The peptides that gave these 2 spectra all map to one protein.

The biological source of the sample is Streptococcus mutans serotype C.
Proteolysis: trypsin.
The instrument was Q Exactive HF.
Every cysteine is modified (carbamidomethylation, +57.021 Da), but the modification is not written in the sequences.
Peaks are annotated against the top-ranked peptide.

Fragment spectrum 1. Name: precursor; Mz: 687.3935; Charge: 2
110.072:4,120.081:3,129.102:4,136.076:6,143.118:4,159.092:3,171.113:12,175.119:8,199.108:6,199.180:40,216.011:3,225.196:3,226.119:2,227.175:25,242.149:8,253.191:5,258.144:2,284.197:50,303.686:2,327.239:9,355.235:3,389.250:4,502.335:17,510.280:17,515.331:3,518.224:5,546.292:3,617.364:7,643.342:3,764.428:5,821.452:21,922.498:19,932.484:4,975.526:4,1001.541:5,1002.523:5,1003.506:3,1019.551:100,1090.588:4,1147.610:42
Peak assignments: 175.119 = y1; 389.250 = y3; 502.335 = y4; 617.364 = y5; 764.428 = y6; 821.452 = y7; 922.498 = y8; 1019.551 = y9; 510.280 = y9^2; 1090.588 = y10; 1147.610 = y11; 227.175 = b2; 284.197 = b3; 355.235 = b4; 1001.541 = y9-H2O; 1002.523 = y9-NH3; 199.180 = a2; 327.239 = a4; 143.118 = internal LG-CO; 171.113 = internal LG; 199.108 = internal PT; 226.119 = internal GAP; 242.149 = internal LGA; 518.224 = internal PTGFD; 120.081 = immonium F
Ranked matches:
#1 LLGAPTGFDITIR (confidence 99%)

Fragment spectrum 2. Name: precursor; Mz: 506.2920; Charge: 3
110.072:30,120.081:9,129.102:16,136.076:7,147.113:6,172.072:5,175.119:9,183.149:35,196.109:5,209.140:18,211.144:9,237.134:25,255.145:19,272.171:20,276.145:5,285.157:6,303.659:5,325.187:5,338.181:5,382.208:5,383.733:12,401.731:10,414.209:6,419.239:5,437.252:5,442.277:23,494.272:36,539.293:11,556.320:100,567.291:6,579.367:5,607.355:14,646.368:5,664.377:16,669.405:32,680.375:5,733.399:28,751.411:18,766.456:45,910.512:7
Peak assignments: 175.119 = y1; 272.171 = y2; 442.277 = y4; 556.320 = y5; 669.405 = y6; 766.456 = y7; 383.733 = y7^2; 910.512 = y9; 237.134 = b2; 338.181 = b3; 437.252 = b4; 494.272 = b5; 607.355 = b6; 664.377 = b7; 751.411 = b8; 255.145 = y2-NH3; 539.293 = y5-NH3; 419.239 = b4-H2O; 646.368 = b7-H2O; 733.399 = b8-H2O; 209.140 = a2; 172.072 = internal NG; 183.149 = internal PI-CO; 211.144 = internal PI; 285.157 = internal ING; 325.187 = internal PIN; 382.208 = internal PING; 110.072 = immonium H
Ranked matches:
#1 HVTVGLGSPINGIPR (confidence 99%)

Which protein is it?
Formate--tetrahydrofolate ligase (fhs, Q59925).

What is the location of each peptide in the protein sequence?
HVTVGLGSPINGIPR (176-190), LLGAPTGFDITIR (499-511).

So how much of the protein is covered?
The coverage comes to 28 of 556 residues, or 5%.